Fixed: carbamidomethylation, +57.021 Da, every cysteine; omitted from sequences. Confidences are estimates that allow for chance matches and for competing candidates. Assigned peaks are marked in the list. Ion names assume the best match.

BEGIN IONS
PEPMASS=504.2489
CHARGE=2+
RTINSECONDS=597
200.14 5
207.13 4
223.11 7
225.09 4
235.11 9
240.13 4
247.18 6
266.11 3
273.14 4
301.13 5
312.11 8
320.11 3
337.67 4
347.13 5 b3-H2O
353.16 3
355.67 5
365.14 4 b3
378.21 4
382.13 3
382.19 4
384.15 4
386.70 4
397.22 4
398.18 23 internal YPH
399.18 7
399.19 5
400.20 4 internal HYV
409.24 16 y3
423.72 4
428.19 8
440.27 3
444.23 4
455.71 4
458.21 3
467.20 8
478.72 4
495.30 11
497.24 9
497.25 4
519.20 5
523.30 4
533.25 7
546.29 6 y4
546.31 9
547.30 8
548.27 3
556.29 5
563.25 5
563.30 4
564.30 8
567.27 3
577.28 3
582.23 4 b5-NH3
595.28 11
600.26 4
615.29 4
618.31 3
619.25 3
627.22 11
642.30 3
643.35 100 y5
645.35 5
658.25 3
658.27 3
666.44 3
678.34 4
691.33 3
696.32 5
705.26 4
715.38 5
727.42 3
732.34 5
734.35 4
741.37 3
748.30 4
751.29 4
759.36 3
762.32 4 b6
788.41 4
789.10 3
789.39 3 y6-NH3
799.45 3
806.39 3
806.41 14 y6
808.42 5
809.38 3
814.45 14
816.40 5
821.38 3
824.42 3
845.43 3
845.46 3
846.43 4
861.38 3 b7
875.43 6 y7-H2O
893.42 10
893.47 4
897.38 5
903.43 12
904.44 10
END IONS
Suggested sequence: NSYPHYVK (prob. 0.99)
PTMs: none
Matched intensity: 30%
Source protein: NADH-ubiquinone oxidoreductase chain 5 (MT-ND5, P03915)
Position in protein: 30-37
Organism: Homo sapiens
Neutral mass: 1006.483 Da
Stretches of unproven order: N1-S2

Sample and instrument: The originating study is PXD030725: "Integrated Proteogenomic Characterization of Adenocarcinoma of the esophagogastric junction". Species of origin: Homo sapiens. Tissue ground under liquid nitrogen, lysed, TCA precipitated, trypsin digested; phosphopeptides enriched by IMAC; nanoElute reversed-phase gradient, timsTOF Pro in PASEF mode. Experimental condition: material: esophagogastric junction tissue. The proteins had been digested by trypsin.